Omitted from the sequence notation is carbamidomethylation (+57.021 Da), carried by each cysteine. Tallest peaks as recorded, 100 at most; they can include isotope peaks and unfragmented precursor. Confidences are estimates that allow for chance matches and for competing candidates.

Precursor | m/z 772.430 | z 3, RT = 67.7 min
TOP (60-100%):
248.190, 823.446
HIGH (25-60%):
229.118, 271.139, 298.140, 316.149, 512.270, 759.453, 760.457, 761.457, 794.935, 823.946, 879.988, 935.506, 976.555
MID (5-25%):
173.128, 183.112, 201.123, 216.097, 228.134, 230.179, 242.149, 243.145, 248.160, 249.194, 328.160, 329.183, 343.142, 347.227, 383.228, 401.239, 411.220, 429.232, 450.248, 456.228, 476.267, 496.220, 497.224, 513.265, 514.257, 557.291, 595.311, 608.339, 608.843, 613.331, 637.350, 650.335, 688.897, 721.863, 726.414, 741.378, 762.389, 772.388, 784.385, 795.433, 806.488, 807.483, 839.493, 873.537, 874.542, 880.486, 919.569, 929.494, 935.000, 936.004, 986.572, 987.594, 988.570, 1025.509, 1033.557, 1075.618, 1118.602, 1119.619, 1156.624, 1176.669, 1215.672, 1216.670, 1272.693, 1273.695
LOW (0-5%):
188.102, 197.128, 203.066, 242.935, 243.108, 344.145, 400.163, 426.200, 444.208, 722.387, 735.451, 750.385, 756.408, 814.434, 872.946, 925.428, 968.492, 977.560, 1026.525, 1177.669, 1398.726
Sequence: LDSLQLGPDSLTVHLIHEVTK
Conf.: 0.99
Modifications: none; Chemical formula: C103H171N27O33; Calculated mass: 2314.2533 Da; Intensity explained: 43%; Bonds covered: 16 of 20; Protein match: Neutral alpha-glucosidase AB (GANAB, Q14697); Measured neutral mass: 2314.268 Da
Peaks accounted for: 201.123 = a(2); 203.066 = internal DS; 229.118 = b(2); 242.149 = internal LQ; 248.160 = y(2); 298.140 = b(3)-H2O; 316.149 = b(3); 329.183 = internal SLQ; 347.227 = y(3); 401.239 = a(4); 411.220 = b(4)-H2O; 429.232 = b(4); 444.208 = internal DSLQ; 476.267 = y(4); 557.291 = b(5); 613.331 = y(5); 688.897 = y(12)^2; 726.414 = y(6); 794.935 = y(14)^2; 795.433 = y(14)^2 M+1; 814.434 = y(15)-H2O^2; 823.446 = y(15)^2; 823.946 = y(15)^2 M+1; 839.493 = y(7); 879.988 = y(16)^2; 880.486 = y(16)^2 M+1; 935.506 = y(17)-NH3^2; 936.004 = y(17)-NH3^2 M+1; 976.555 = y(8); 977.560 = y(8) M+1; 1075.618 = y(9); 1176.669 = y(10); 1177.669 = y(10) M+1

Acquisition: Sampled organism(s): Homo sapiens. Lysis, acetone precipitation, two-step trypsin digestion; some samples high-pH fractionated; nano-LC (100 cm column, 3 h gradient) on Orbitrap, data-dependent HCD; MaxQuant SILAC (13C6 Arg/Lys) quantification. Recorded for this sample: strain: HCA2-hTert; material: primary fibroblasts; genotype: wild type; treatment: heavy SILAC labeling (13C6 Arg, 13C6 Lys); time: 4 days of labeling; medium: SILAC MEM with 15% dialyzed FBS; setting: confluent quiescent culture; fraction: 6. The fragmentation method was HCD.